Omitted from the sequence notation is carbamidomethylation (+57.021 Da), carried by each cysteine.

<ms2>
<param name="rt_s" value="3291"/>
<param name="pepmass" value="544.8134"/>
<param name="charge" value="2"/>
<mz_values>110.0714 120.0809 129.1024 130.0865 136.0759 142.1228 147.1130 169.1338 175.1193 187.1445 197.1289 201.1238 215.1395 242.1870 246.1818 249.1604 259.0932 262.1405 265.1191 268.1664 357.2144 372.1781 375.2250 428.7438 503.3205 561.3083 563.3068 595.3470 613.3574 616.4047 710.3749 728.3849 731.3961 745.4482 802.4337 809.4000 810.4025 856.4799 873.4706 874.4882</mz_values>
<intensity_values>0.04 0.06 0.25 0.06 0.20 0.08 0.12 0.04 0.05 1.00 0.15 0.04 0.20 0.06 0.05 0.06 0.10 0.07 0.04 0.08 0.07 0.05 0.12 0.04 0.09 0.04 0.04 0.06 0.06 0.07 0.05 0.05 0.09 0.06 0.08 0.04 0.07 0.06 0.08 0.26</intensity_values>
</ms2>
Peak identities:
147.11: y1 +K
262.14: y2 +D
375.23: y3 +L
503.32: y4 +K
616.40: y5 +I
745.45: y6 +E
874.49: y7 +E
215.14: b2 +TI
129.10: y1-H2O
130.09: y1-NH3
357.21: y3-H2O
856.48: y7-H2O
428.74: y7-H2O^2
197.13: b2-H2O
187.14: a2
242.19: int. IK
259.09: int. EE
372.18: int. IEE
Interpretation: TIEEIKLDK
Est. probability: 99%
Chemical formula: C48H85N11O17 | Monoisotopic mass: 1087.6125 Da | Mass error: -0.2 ppm | Matched intensity: 67% | Cleavages seen: 7 of 8 | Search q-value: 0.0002 | Protein: ATP--cob(I)alamin adenosyltransferase (HMPREF0397_1337, D5RDQ2) | Observed mass: 1087.612 Da | Order taken from the database: T1-I2

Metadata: Source organism: Fusobacterium nucleatum subsp. nucleatum ATCC 23726. Experimental condition: strain: ATCC 23726; material: cells; genome: NZ_CP028109.1. Digestion protease: trypsin. Tandem mass spectra were obtained on Orbitrap Fusion by means of HCD fragmentation.